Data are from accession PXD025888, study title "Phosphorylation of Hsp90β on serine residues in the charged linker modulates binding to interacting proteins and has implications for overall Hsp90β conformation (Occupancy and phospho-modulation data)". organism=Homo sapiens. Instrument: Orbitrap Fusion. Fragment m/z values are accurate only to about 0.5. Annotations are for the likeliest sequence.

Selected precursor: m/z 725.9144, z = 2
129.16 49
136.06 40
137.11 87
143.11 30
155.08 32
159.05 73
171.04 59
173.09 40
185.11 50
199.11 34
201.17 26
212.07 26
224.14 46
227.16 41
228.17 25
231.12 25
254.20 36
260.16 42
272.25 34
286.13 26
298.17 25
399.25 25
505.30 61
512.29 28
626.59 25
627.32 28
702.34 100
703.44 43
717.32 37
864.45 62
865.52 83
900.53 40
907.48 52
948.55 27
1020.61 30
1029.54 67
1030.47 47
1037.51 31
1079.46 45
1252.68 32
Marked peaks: 185.11 = y_1 +R(+10.01) | 298.17 = y_2 +L | 900.53 = y_8 | 1029.54 = y_9 +E | 1252.68 = y_11 +SK(+8.01) | 627.32 = y_11(2+) | 199.11 = b_2 +VV | 286.13 = b_3 +S | 171.04 = a_2 | 1030.47 = y_9 isotope
Top candidate: VVSK(+8.01)EESIVSSLR(+10.01)
Reliability: 99%
Modified residues: a heavy SILAC label on K4 and a heavy SILAC label on R13 | Calculated mass: 1449.8158 Da | From protein: ADP-ribosylation factor GTPase-activating protein 3 (ARFGAP3, Q9NP61) | Position in protein: 264-276 | Observed mass: 1449.814 Da